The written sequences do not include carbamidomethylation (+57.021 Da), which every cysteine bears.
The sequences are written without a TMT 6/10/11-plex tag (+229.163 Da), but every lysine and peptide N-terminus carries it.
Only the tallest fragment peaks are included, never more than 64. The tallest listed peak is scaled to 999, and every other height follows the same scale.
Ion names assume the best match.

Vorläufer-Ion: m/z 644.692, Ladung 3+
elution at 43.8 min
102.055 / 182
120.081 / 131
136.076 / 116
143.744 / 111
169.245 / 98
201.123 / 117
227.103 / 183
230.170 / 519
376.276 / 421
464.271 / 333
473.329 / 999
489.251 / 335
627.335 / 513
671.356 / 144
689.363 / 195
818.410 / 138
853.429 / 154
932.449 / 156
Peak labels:
376.276  y1 +K
473.329  y2 +P
489.251  b3 +GDS
689.363  b5 +LS
818.410  b6 +E
932.449  b7 +N
671.356  b5-18
201.123  internal SL
102.055  Imm-E
230.170  cleaved tag
Proposed sequence: GDSLSENVDLTVPK (prob. 90%)
Calculated mass: 1931.0617 Da; Bond coverage: 6 of 13; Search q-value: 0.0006; Observed mass: 1931.054 Da

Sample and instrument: Origin (species): Danio rerio. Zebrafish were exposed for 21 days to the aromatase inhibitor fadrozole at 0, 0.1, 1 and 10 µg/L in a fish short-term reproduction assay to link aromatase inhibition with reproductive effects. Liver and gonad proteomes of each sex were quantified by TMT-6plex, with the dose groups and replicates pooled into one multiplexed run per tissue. Conditions of this sample: material: liver; time: 21 days exposure. Proteolytic enzyme: trypsin. Which instrument? Q Exactive.